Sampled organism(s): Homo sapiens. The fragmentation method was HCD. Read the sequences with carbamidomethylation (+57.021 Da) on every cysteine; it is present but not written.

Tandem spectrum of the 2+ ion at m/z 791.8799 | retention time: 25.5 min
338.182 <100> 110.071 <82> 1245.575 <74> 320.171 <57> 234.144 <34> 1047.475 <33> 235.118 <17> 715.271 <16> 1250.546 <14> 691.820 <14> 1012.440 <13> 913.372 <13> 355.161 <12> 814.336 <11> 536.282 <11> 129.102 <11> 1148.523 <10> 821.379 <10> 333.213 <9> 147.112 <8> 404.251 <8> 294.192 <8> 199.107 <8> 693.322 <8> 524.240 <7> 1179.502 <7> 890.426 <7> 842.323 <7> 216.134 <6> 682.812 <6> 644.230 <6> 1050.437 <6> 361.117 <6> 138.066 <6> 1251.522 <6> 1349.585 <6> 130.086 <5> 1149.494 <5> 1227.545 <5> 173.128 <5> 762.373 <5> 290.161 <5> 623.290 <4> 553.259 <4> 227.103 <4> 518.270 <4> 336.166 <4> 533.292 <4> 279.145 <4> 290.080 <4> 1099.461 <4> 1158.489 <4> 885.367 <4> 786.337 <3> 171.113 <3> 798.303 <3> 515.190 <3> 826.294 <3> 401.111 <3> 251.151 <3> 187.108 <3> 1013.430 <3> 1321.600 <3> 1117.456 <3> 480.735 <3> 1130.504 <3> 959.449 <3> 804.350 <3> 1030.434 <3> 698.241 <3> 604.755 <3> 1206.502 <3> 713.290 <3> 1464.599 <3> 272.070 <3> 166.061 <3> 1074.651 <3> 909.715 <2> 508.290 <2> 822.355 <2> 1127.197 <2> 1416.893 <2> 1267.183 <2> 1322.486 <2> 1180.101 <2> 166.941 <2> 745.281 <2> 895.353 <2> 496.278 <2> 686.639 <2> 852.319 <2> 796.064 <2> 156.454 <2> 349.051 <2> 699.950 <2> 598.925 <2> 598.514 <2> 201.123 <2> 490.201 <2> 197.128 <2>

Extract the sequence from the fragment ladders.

The precursor appears at m/z 791.8799 with charge 2+; its neutral mass is 1581.745 Da.

y ladder as read from the C-terminus, with water plus a proton (19.018) as the base:
y1 147.112: +128.094 = K
y2 234.144: +87.032 = S
y3 333.213: +99.069 = V
y4 404.251: +71.038 = A
y5 533.292: +129.041 = E
y6 693.322: +160.030 = C(+57.02)
y7 821.379: +128.057 = Q
y9 1047.475: +226.096 = a gap that fits E + P (order open)
y10 1148.523: +101.048 = T
y11 1245.575: +97.052 = P
Remainder from the last y ion to MH+: 337.18 = a gap, not read here

b series, read from the N-terminus, starting from a proton (1.007):
b2 201.123: +200.116 = a gap that fits L/I + S, or T + V (order open)
b3 338.182: +137.059 = H
b5 536.282: +198.100 = a gap that fits P + T (order open)
b7 762.373: +226.091 = a gap that fits E + P (order open)
b ion 1179.502: +417.129 = a gap, not read here
b ion 1250.546: +71.044 = A
Subtracting water and the last b ion from MH+: 314.20 = a gap, not read here

These steps get as far as <200.116>HPT<226.091>QCEAVSK, leaving the gaps open.

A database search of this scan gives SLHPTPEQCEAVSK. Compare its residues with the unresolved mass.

- SL: calculated 200.116, observed 200.116
- PE: calculated 226.095, observed 226.091
The peptide's calculated mass is 1581.746 Da.

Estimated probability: 99%
Identified fragments:
| m/z | ion |
|---|---|
| 338.18 | b3+ |
| 110.07 | imm(H) |
| 1245.58 | y11+ |
| 320.17 | b3-H2O+ |
| 234.14 | y2+ |
| 1047.48 | y9+ |
| 235.12 | HP internal |
| 715.27 | PEQCEA internal |
| 1250.55 | b11+ |
| 691.82 | y12++ |
| 355.16 | PEQ internal |
| 536.28 | b5+ |
| 129.10 | y1-H2O+ |
| 1148.52 | y10+ |
| 821.38 | y7+ |
| 333.21 | y3+ |
| 147.11 | y1+ |
| 404.25 | y4+ |
| 199.11 | PT internal |
| 693.32 | y6+ |
| 524.24 | y9++ |
| 1179.50 | b10+ |
| 216.13 | y2-H2O+ |
| 682.81 | y12-H2O++ |
| 644.23 | PEQCE internal |
| 361.12 | CEA internal |
| 130.09 | y1-NH3+ |
| 173.13 | a2+ |
| 762.37 | b7+ |
| 623.29 | y11++ |
| 553.26 | PTPEQ internal |
| 227.10 | PE internal |
| 518.27 | b5-H2O+ |
| 336.17 | HPT internal |
| 533.29 | y5+ |
| 290.08 | CE internal |
| 171.11 | AV internal |
| 515.19 | PEQC internal |
| 251.15 | LH internal |
| 187.11 | VS internal |
| 1130.50 | y10-H2O+ |
| 804.35 | y7-NH3+ |
| 713.29 | PTPEQC internal |
| 272.07 | CE-H2O internal |
| 508.29 | a5+ |
| 201.12 | b2+ |